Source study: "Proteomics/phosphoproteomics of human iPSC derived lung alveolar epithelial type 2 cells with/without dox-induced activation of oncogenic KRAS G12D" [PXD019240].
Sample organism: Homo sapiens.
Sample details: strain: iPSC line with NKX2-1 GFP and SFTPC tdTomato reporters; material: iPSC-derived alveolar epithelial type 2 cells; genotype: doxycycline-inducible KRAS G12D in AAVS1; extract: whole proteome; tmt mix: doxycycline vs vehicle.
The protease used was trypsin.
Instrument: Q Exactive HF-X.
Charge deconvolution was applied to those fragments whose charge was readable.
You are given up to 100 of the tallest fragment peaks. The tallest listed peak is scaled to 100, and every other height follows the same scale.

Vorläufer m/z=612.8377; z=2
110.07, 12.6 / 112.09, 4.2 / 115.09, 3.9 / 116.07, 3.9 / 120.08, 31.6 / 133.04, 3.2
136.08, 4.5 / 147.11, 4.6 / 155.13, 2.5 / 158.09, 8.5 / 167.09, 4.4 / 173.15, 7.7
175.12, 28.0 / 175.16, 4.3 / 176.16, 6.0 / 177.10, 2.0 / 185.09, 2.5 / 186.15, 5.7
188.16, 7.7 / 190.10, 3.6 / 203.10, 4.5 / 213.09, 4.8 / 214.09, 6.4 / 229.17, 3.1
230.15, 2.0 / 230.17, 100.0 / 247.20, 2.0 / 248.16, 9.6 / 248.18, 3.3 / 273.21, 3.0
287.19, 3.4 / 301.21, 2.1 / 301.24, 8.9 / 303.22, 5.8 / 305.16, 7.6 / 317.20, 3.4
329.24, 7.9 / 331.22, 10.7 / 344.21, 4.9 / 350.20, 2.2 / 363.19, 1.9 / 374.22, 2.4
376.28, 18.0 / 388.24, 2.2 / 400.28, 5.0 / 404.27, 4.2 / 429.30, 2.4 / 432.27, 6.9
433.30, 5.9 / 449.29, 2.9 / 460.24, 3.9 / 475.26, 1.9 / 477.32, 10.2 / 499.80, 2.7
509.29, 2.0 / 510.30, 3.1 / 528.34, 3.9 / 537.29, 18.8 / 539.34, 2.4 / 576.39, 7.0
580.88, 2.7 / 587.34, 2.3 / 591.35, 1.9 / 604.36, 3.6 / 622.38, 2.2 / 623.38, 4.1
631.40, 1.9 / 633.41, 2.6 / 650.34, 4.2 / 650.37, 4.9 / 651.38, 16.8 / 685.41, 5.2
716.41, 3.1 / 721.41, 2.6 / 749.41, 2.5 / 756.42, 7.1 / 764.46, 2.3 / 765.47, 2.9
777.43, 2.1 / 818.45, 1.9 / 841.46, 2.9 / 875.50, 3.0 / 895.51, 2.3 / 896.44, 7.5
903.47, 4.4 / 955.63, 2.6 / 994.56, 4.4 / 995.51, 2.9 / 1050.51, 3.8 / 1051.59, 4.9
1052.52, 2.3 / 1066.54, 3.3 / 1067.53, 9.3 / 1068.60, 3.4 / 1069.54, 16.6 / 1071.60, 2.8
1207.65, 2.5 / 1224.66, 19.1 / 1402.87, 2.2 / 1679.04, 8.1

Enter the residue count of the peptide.
Residue count: 9.

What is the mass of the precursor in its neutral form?
1223.661 Da, calculated as (m/z − 1.00728) × 2.

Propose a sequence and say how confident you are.
  [TMT6plex]-VAQNGGFFR - 98%

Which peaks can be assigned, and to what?
Imm-R-NH3 = 112.09; Imm-F = 120.08; y1-NH3+ = 158.09; y1+ = 175.12; cleaved tag = 230.17; a1+ = 301.24; y2-NH3+ = 305.16; b1+ = 329.24; b2+ = 400.28; b3+ = 528.34; b6+ = 756.42; y8+ = 896.44

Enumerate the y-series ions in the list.
y1 and y8.